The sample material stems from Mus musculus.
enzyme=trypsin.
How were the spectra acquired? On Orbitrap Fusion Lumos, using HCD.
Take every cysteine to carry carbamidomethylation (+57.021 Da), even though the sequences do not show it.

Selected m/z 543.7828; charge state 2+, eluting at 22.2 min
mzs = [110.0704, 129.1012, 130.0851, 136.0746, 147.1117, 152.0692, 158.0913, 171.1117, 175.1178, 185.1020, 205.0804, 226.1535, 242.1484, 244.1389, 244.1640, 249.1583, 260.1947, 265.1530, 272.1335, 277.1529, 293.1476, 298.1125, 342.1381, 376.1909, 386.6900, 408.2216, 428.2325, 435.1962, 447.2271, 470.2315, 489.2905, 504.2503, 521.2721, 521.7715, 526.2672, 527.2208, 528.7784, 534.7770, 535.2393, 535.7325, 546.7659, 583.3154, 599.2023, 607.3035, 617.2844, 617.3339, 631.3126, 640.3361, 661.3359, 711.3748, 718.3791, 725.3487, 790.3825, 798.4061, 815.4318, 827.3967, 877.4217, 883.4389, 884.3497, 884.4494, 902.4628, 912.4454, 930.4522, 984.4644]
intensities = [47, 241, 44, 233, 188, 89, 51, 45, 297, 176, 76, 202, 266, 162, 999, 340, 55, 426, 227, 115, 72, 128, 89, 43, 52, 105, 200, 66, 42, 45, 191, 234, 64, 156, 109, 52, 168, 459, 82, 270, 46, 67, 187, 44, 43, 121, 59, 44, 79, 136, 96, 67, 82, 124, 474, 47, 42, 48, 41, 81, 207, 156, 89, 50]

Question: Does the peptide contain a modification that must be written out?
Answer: Yep: formylation on the N-terminus.

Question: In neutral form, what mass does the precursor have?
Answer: 1085.551 Da, the result of (m/z minus 1.00728) times 2.

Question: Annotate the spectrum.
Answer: 175.12 y1 +R; 376.19 y3 +SN; 447.23 y4 +A; 504.25 y5 +G; 617.33 y6 +L; 718.38 y7 +T; 815.43 y8 +P; 408.22 y8++; 902.46 y9 +S; 185.10 b1 +(+27.99)-R; 272.13 b2 +S; 470.23 b4 +PT; 583.32 b5 +L; 640.34 b6 +G; 711.37 b7 +A; 798.41 b8 +S; 912.45 b9 +N; 158.09 y1-NH3; 884.45 y9-H2O; 244.14 a2; 534.78 precursor-H2O++; 242.15 int(LGA)

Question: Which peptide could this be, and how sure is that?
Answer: (+27.99)-RSPTLGASNR - 0.85

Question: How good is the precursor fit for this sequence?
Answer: With a calculated m/z of 543.7862, the error comes to -6.2 ppm.

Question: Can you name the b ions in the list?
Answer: b1, b2, b4, b5, b6, b7, b8 and b9.